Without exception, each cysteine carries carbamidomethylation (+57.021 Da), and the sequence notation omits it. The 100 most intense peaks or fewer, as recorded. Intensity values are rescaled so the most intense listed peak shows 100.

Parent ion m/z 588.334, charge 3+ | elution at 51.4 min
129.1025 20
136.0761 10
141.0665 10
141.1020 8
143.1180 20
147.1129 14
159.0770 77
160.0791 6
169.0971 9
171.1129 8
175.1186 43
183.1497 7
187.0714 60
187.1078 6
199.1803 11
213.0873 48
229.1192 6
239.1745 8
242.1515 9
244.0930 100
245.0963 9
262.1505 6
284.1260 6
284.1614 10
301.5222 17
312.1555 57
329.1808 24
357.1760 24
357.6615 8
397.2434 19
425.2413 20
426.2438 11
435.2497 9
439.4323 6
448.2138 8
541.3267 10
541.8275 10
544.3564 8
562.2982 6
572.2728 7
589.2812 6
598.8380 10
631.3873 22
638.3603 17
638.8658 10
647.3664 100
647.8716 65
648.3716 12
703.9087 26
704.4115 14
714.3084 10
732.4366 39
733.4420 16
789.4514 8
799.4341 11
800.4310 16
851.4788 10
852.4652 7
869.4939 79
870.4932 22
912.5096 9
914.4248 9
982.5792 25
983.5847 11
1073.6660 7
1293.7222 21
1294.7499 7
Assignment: DAGLLPDVLHTSLQKR
Match probability: 0.99
Next best: none
Elemental formula: C77H131N23O24 | Theoretical neutral mass: 1761.9737 Da | Explained intensity: 79% | Bonds covered: 12 of 15 | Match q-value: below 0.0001 | Organism: Streptomyces peucetius
Explained peaks: 647.37 (y11^2+); 244.09 (b3); 869.49 (y7); 159.08 (a2); 647.87 (y11^2+ isotope); 187.07 (b2); 312.16 (int. PDV); 213.09 (int. PD); 175.12 (y1); 732.44 (y6); 703.91 (y12^2+); 982.58 (y8); 329.18 (a4); 357.18 (b4); 870.49 (y7 isotope); 631.39 (y5); 1293.72 (y11); 143.12 (int. GL-CO); 425.24 (int. LPDV); 638.36 (y11-H2O^2+); 733.44 (y6 isotope); 704.41 (y12^2+ isotope); 648.37 (y11^2+ 2nd isotope); 983.58 (y8 isotope); 426.24 (int. LPDV isotope); 638.87 (y11-H2O^2+ isotope); 851.48 (y7-H2O); 598.84 (y10^2+); 541.33 (y9^2+); 541.83 (y9^2+ isotope); 245.10 (b3 isotope); 242.15 (int. LQ); 435.25 (y7^2+); 544.36 (y4); 171.11 (int. GL); 852.47 (y7-NH3); 160.08 (a2 isotope); 562.30 (int. PDVLH)

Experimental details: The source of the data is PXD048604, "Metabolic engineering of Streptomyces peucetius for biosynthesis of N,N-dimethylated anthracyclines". Origin (species): Streptomyces peucetius subsp. caesius. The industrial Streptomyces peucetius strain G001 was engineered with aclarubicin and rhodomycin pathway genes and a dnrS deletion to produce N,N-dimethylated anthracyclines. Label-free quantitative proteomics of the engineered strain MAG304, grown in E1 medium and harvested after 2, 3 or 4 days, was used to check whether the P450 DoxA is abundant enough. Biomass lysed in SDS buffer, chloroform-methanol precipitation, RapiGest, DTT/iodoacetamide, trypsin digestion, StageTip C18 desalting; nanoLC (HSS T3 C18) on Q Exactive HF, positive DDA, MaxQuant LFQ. The digest was prepared with trypsin. Spectra were acquired by HCD fragmentation; the instrument was Q Exactive HF.